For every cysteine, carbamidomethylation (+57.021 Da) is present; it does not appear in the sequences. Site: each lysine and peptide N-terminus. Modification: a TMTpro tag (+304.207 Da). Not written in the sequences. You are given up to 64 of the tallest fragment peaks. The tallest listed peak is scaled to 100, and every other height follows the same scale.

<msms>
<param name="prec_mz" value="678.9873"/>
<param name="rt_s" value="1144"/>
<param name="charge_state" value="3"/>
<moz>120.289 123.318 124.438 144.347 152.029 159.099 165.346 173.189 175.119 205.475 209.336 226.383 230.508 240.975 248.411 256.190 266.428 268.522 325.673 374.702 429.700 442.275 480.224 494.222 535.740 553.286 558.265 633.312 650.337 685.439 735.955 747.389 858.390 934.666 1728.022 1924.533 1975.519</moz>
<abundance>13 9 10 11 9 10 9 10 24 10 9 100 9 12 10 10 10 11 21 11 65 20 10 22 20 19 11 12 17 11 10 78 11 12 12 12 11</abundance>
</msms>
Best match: HEDGDETAEPPPSGHR
Confidence in the match: 90%
Competing matches: none found
Mass error: +1.8 ppm; Bond coverage: 7 of 15; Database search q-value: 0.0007; From protein: Formin homology 2 domain containing 3 (Fhod3, F1LRX2); Neutral mass: 2033.940 Da
Fragment ions: 175.12 -> y1, 553.29 -> y5, 650.34 -> y6, 325.67 -> y6^2+, 747.39 -> y7, 442.28 -> b1, 858.39 -> b5, 429.70 -> b5^2+, 494.22 -> b6^2+, 633.31 -> y6-NH3, 535.74 -> b7-H2O^2+

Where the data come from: Sample source (organism): Rattus norvegicus. Recorded for this sample: material: whole brain. Proteolysis: trypsin. Mass spectrometer: Orbitrap Fusion. Fragmentation method: HCD.